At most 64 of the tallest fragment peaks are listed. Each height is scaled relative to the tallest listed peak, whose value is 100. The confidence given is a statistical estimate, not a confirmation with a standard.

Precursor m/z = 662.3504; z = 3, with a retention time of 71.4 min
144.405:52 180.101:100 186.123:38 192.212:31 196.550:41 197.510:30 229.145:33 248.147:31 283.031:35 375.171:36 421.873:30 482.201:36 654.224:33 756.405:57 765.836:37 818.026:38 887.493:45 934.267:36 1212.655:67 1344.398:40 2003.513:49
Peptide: IM(+15.99)NVIGEPIDERGPISTK
Match confidence: possible
Neutral mass: 1984.029 Da
Identified fragments:
144.405 52 ?
180.101 100 ?
186.123 38 ?
192.212 31 ?
196.550 41 ?
197.510 30 ?
229.145 33 ?
248.147 31 ?
283.031 35 ?
375.171 36 b3
421.873 30 ?
482.201 36 ?
654.224 33 ?
756.405 57 y14(2+)
765.836 37 ?
818.026 38 ?
887.493 45 y8
934.267 36 ?
1212.655 67 y11
1344.398 40 ?
2003.513 49 ?

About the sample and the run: Source species: Sparus aurata. Protease for the digest: trypsin. Data were collected on Q Exactive.